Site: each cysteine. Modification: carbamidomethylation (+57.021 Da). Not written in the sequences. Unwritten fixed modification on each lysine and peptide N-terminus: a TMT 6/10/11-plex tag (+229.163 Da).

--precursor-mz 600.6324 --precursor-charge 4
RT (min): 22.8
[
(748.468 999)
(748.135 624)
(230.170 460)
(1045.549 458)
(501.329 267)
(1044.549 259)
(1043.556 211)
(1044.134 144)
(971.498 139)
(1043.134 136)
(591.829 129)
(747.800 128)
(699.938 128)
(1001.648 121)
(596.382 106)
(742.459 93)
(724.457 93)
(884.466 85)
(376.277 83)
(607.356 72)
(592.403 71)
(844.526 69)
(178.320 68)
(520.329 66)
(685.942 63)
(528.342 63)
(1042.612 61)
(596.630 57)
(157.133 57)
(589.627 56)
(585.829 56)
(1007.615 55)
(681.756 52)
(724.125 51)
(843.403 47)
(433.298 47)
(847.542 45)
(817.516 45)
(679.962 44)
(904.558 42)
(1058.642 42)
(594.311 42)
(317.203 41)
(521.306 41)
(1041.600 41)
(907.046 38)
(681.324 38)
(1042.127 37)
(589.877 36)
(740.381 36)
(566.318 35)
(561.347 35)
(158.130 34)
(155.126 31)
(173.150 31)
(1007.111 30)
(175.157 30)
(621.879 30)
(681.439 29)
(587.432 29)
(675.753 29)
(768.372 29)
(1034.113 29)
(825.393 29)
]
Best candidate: KTESHKPGKNK
Estimated confidence: 0.99
Mods: only the fixed ones; Elemental formula: C93[13C]20H192N23[15N]5O27; Intensity explained: 38%; Backbone bonds with an ion: 7 of 10
Fragment matches: 376.277 y1 | 1001.648 y5 | 501.329 y5²⁺ | 679.962 y6²⁺ | 528.342 y8³⁺ | 907.046 y10²⁺ | 587.432 b1 | 817.516 b3 | 904.558 b4 | 1041.600 b5 | 521.306 b5²⁺ | 699.938 b6²⁺ | 748.468 b7²⁺ | 596.382 parent-NH3⁴⁺ | 230.170 whole tag | 596.630 parent-NH3⁴⁺ 13C
Probable second peptide in the scan: SGGYSSGK (2+), giving 433.298 y2 | 520.329 y3 | 594.311 b4 | 768.372 b6 | 825.393 b7 | 884.466 y7

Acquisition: Sample from Homo sapiens. Proteins extracted in 8 M urea, reduced, alkylated, trypsin digested 14 h, TMT sixplex labelled, pooled, desalted, HPLC fractionated; nano-LC-MS/MS on Orbitrap Fusion Lumos in data-dependent acquisition. Experimental condition: material: cultured cells. Peptides were produced with trypsin as the protease. Fragmentation was carried out by HCD, with Orbitrap Fusion Lumos as the instrument.